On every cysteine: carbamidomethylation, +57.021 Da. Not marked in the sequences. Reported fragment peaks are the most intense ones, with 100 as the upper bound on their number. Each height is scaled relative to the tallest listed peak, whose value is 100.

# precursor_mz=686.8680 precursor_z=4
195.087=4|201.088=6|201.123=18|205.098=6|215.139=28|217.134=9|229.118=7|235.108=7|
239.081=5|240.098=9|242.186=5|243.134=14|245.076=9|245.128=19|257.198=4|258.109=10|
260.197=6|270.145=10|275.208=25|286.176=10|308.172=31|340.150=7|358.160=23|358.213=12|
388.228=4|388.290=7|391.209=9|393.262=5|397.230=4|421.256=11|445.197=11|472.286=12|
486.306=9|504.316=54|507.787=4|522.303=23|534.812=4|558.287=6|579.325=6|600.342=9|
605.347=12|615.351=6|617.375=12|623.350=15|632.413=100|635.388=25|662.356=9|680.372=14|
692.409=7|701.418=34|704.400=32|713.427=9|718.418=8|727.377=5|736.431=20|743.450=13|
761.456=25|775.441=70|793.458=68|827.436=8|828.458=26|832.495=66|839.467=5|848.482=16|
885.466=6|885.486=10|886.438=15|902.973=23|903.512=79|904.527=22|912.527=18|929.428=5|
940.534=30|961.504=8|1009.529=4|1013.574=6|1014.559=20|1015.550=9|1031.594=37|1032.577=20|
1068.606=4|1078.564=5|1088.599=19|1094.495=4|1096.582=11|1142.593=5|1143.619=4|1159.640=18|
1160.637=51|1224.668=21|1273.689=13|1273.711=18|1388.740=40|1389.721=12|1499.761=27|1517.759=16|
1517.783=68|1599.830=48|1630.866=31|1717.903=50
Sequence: unassigned
Neutral mass: 2743.443 Da
Several fragments fit a peptide of similar m/z: TLAFLDIQPLSR/2 at m/z 687.39, with b2 215.14, b3 286.18, y4 472.29, y5 600.34, y6 713.43, y7 828.46, y10 1159.64

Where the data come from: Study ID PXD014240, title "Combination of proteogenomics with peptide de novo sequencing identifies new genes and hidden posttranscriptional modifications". The biological material was derived from Sordaria macrospora. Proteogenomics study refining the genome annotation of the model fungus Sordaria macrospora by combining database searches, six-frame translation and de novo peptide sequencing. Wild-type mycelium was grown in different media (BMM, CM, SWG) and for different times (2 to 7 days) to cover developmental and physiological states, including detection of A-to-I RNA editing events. Digestion: trypsin.